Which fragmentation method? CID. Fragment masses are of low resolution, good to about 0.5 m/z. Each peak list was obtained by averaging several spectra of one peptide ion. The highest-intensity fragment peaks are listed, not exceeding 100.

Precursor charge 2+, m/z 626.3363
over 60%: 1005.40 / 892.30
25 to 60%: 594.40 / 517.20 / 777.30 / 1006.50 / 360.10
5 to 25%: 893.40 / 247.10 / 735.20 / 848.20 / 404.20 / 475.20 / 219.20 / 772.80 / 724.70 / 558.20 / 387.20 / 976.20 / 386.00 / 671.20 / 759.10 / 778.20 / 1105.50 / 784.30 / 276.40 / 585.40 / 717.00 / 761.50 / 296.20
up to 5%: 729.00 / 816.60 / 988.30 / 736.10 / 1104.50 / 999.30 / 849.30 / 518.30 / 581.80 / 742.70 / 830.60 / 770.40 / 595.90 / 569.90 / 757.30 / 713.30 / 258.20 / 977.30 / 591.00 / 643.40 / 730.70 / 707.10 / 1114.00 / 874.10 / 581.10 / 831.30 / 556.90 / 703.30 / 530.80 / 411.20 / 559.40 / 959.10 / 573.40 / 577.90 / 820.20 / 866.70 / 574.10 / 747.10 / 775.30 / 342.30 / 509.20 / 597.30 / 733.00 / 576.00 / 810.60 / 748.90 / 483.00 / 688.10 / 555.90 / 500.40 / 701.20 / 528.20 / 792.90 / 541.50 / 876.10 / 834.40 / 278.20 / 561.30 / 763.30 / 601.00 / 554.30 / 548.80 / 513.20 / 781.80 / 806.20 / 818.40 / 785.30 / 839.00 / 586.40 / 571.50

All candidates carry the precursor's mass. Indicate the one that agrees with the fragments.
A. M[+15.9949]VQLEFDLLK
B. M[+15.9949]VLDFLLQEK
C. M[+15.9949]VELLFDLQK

B; M[+15.9949]VLDFLLQEK. How many b and y ions match? 4 for A, 14 for B and 8 for C.

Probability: 99%
Ion assignments: 219.20 a2+; 247.10 b2+; 360.10 b3+; 386.00 y3-H2O+; 387.20 y3-NH3+; 404.20 y3+; 475.20 b4+; 517.20 y4+; 518.30 y4+ isotope; 735.20 b6+; 736.10 b6+ isotope; 777.30 y6+; 778.20 y6+ isotope; 848.20 b7+; 849.30 b7+ isotope; 892.30 y7+; 893.40 y7+ isotope; 976.20 b8+; 977.30 b8+ isotope; 1005.40 y8+; 1006.50 y8+ isotope; 1104.50 y9+; 1105.50 b9+